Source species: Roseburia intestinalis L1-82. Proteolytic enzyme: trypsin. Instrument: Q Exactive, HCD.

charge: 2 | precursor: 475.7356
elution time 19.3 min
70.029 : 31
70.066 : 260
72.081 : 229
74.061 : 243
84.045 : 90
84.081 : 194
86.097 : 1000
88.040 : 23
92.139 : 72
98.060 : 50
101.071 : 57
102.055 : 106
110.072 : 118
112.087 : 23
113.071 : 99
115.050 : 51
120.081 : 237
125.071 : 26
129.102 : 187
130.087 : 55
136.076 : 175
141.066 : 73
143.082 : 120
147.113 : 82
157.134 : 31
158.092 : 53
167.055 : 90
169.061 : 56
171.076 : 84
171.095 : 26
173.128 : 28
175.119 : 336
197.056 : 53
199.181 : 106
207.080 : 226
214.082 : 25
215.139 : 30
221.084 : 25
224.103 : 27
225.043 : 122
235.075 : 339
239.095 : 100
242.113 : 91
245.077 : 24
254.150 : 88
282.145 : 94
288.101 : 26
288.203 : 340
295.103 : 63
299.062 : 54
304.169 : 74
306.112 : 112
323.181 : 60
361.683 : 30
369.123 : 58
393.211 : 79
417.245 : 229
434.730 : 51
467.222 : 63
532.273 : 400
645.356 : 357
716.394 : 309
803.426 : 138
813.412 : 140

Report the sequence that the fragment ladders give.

With m/z 475.7356 and charge 2+, the precursor has a neutral mass of 949.457 Da.

y series from the C-terminal end, starting value H2O + H+ (19.018):
y1 175.119: +156.101 = R
y2 288.203: +113.084 = L/I
y3 417.245: +129.042 = E
y4 532.273: +115.028 = D
y5 645.356: +113.083 = L/I
y6 716.394: +71.038 = A
y7 803.426: +87.032 = S
From the end of the y ladder to the whole peptide (MH+): 147.04 = M(+15.99)

From the N-terminus, the b series, with one proton (1.007) as its origin:
b2 235.075: +234.068 = a gap consistent with M(+15.99) + S
b3 306.112: +71.037 = A

The match is the peptide M(ox)SALDEIR. Its calculated mass is 949.454 Da. The steps do not tell L from I, so the letters chosen there are not shown by the ladders.

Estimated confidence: 0.99
Annotation: y1 +R at 175.119, y2 +I at 288.203, y3 +E at 417.245, y4 +D at 532.273, y5 +L at 645.356, y5++ at 323.181, y6 +A at 716.394, y7 +S at 803.426, b2 +M(ox)S at 235.075, b3 +A at 306.112, y1-NH3 at 158.092, y7-H2O++ at 393.211, b2-CH4SO at 171.076, b3-CH4SO at 242.113, b3-H2O at 288.101, a2 at 207.080, prec-NH3++ at 467.222, int DE at 245.077, Imm-E-H2O at 84.045, Imm-L/I at 86.097, Imm-D at 88.040, Imm-E at 102.055, Imm-R-NH3 at 112.087